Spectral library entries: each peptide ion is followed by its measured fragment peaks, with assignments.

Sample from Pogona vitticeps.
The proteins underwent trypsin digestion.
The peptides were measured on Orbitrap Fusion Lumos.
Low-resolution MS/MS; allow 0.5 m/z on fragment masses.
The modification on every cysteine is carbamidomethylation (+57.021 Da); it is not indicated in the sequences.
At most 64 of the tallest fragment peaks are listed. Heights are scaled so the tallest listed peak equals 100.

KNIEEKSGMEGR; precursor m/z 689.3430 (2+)
mz=175.3 int=2 "y1" / mz=200.3 int=5 / mz=208.3 int=2 / mz=226.3 int=8 "b2-NH3"
mz=228.4 int=4 / mz=232.3 int=15 "y2" / mz=243.3 int=8 "b2" / mz=328.4 int=3 "a3"
mz=338.4 int=6 "b3-H2O" / mz=339.4 int=4 / mz=354.4 int=3 / mz=356.4 int=13 "b3"
mz=357.3 int=3 "b3 M+1" / mz=361.4 int=3 "y3" / mz=422.4 int=3 / mz=447.4 int=2 "y8++"
mz=457.5 int=3 "a4" / mz=467.4 int=4 "b4-H2O" / mz=468.5 int=5 "b4-NH3" / mz=485.4 int=11 "b4"
mz=492.3 int=2 "y4" / mz=503.2 int=2 / mz=511.9 int=5 "y9++" / mz=549.5 int=17 "y5"
mz=568.6 int=18 "y10++" / mz=573.4 int=3 / mz=586.4 int=2 "a5" / mz=596.5 int=5 "b5-H2O"
mz=597.5 int=3 / mz=607.9 int=3 / mz=614.5 int=15 "b5" / mz=616.8 int=9
mz=617.4 int=3 / mz=625.4 int=71 "y11++" / mz=630.5 int=3 / mz=636.5 int=53 "y6"
mz=651.0 int=2 / mz=657.4 int=3 / mz=659.5 int=3 / mz=663.1 int=3
mz=667.6 int=2 / mz=671.8 int=6 / mz=672.6 int=12 / mz=680.8 int=100 "prec-H2O++"
mz=742.5 int=15 "b6" / mz=764.4 int=46 "y7" / mz=793.5 int=3 / mz=829.5 int=6 "b7"
mz=875.4 int=5 "y8-H2O" / mz=886.5 int=2 "b8" / mz=893.5 int=64 "y8" / mz=1004.5 int=8 "y9-H2O"
mz=1017.5 int=4 "b9" / mz=1022.5 int=100 "y9" / mz=1032.5 int=2 / mz=1117.5 int=4 "y10-H2O"
mz=1128.6 int=3 "b10-H2O" / mz=1135.6 int=80 "y10" / mz=1146.6 int=23 "b10" / mz=1203.6 int=5 "b11"
mz=1221.6 int=4 / mz=1232.6 int=11 "y11-NH3" / mz=1249.6 int=57 "y11" / mz=1260.6 int=21
How sure: very strong

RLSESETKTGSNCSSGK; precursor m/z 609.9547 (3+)
mz=230.2 int=8 / mz=355.1 int=43 / mz=457.3 int=8 "b8-H2O++" / mz=486.1 int=25
mz=508.1 int=11 / mz=513.5 int=11 "y10++ or b14+++" / mz=517.0 int=24 "b9++" / mz=532.8 int=7
mz=538.1 int=10 / mz=545.4 int=16 "b10++ or a5" / mz=546.4 int=10 / mz=550.6 int=16
mz=552.7 int=8 / mz=555.0 int=15 / mz=557.3 int=11 / mz=561.1 int=86
mz=563.6 int=15 / mz=564.5 int=25 / mz=571.4 int=11 / mz=572.2 int=14
mz=574.1 int=7 / mz=576.9 int=11 / mz=578.6 int=7 / mz=579.8 int=12 "b11-H2O++"
mz=584.4 int=9 / mz=587.0 int=14 / mz=592.2 int=15 / mz=593.7 int=8
mz=595.3 int=11 / mz=597.9 int=13 / mz=598.8 int=20 / mz=604.1 int=100 "prec-H2O+++"
mz=604.9 int=35 / mz=606.4 int=29 / mz=652.0 int=16 / mz=669.1 int=10
mz=672.1 int=8 "y13++" / mz=673.4 int=25 / mz=690.4 int=9 / mz=701.2 int=18
mz=702.4 int=51 "b6" / mz=705.4 int=34 / mz=728.1 int=31 / mz=733.3 int=23
mz=739.3 int=15 "y7" / mz=759.4 int=9 / mz=761.4 int=16 / mz=769.5 int=11 "b14++"
mz=775.5 int=14 / mz=785.2 int=23 / mz=786.5 int=8 / mz=792.7 int=10
mz=793.4 int=12 / mz=796.4 int=52 "y8" / mz=803.4 int=54 "b7" / mz=820.5 int=15
mz=830.2 int=9 / mz=841.9 int=9 / mz=848.7 int=7 / mz=850.6 int=12
mz=879.4 int=10 / mz=897.4 int=97 "y9" / mz=931.5 int=26 "b8" / mz=1025.6 int=9 "y10"
How sure: very strong